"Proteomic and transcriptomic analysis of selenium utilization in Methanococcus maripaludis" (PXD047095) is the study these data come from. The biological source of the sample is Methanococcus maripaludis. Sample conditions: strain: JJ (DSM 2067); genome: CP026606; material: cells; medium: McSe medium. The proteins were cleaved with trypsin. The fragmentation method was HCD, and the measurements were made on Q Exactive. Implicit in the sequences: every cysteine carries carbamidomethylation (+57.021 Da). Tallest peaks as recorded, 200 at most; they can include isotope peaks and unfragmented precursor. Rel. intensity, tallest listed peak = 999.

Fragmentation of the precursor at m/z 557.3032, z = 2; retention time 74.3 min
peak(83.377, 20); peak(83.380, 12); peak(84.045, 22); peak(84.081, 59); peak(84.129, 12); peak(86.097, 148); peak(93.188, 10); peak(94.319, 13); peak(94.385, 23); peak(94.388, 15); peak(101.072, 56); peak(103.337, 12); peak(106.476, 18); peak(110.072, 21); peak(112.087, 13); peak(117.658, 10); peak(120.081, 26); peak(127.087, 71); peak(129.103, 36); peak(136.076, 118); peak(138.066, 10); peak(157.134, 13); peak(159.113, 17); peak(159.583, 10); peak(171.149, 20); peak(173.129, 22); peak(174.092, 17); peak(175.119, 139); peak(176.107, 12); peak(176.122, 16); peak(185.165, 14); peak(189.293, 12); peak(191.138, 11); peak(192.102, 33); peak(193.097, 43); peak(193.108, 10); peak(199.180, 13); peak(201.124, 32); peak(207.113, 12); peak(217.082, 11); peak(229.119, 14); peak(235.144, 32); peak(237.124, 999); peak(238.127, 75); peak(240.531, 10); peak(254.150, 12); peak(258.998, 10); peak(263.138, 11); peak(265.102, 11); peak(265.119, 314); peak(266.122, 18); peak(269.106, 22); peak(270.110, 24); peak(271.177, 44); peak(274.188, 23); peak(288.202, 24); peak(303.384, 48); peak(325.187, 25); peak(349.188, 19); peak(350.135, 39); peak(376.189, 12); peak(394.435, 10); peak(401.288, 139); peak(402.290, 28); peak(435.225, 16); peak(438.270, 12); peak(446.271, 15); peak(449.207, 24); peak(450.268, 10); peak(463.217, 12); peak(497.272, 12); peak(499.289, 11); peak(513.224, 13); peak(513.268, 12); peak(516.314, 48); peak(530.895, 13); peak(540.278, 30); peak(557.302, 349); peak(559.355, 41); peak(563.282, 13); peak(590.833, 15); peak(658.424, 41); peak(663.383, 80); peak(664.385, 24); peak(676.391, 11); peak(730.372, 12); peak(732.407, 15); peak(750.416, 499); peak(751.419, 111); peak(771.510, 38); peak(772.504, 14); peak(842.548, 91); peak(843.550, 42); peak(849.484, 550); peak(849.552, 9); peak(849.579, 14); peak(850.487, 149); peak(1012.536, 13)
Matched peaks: 175.12 is y1 +R; 288.20 is y2 +I; 401.29 is y3 +I; 516.31 is y4 +D; 663.38 is y5 +F; 750.42 is y6 +S; 849.48 is y7 +V; 265.12 is b2 +TY; 271.18 is y2-NH3; 499.29 is y4-NH3; 732.41 is y6-H2O; 237.12 is a2; 557.30 is precursor^2+; 201.12 is int(DI-CO); 229.12 is int(DI); 235.14 is int(YV-CO); 263.14 is int(YV); 350.14 is int(SFD); 376.19 is int(FDI); 449.21 is int(VSFD); 463.22 is int(SFDI); 86.10 is immonium L/I; 112.09 is immonium R-NH3; 120.08 is immonium F; 136.08 is immonium Y; 176.12 is y1 13C; 238.13 is a2 13C; 266.12 is b2 13C; 402.29 is y3 13C; 664.39 is y5 13C; 751.42 is y6 13C; 850.49 is y7 13C
Putative IDs:
1. TYVSFDIIR (confidence 99%)
Modifications: none
Chemical formula: C52H80N12O15
Precursor error: +4.7 ppm
Backbone bonds with an ion: 7 of 8
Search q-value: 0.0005
Protein match: Cysteine--tRNA ligase (cysS, Q6LYD1)
Organism: Methanococcus maripaludis
Precursor neutral mass: 1112.592 Da
Order not fixed by the main ion series: T1-Y2